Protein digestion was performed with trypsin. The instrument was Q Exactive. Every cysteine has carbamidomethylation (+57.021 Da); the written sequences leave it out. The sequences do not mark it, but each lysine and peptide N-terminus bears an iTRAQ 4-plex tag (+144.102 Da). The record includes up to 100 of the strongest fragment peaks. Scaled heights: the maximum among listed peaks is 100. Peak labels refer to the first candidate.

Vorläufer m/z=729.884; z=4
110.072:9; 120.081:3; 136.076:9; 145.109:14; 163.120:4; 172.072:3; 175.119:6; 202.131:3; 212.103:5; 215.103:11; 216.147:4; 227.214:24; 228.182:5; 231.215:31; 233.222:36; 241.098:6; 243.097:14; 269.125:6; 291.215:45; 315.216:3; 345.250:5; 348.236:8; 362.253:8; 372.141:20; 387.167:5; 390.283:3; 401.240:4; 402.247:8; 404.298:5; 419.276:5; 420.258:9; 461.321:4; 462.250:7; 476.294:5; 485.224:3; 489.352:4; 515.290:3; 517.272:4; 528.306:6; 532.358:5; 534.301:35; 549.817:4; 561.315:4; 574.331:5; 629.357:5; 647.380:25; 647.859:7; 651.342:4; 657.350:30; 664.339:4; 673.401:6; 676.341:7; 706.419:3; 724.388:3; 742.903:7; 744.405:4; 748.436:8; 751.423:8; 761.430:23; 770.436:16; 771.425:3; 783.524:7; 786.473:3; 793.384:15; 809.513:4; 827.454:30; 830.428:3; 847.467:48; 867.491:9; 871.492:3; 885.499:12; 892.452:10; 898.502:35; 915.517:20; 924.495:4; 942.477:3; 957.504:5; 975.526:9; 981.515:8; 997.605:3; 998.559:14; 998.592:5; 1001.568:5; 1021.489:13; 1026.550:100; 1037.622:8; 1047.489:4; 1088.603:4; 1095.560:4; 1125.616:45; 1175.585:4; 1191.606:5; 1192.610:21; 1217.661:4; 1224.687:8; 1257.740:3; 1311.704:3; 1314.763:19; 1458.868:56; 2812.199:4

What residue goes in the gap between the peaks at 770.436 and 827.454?
Here the gap is 57.018, a match for glycine (G) with its residue mass of 57.021.

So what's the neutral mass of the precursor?
(m/z − 1.00728) × 4 = 2915.507 Da.

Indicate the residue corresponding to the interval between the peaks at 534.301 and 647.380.
The distance between the peaks is 113.079, which fits the residue mass of leucine or isoleucine (L/I), 113.084.

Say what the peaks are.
[(291.215, "y1"), (420.258, "y2"), (534.301, "y3"), (647.380, "y4"), (761.430, "y5"), (924.495, "y6"), (981.515, "y7"), (1095.560, "y8"), (1192.610, "y9"), (528.306, "b3"), (657.350, "b4"), (770.436, "b5"), (827.454, "b6"), (1026.550, "b8"), (1125.616, "b9"), (1224.687, "b10"), (402.247, "y2-18"), (517.272, "y3-17"), (744.405, "y5-17"), (1175.585, "y9-17"), (629.357, "a4"), (998.559, "a8"), (172.072, "internal-GN"), (212.103, "internal-PN"), (269.125, "internal-PNG"), (110.072, "imm H"), (120.081, "imm F"), (136.076, "imm Y"), (145.109, "intact tag")]

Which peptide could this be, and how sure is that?
VFHELGAQVVSIGNEPNGYNINEK
Chance of being right: 0.99

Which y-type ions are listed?
y1, y2, y3, y4, y5, y6, y7, y8 and y9.

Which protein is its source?
Phosphoglucosamine mutase (glmM, Q5F746), residues 195 to 218.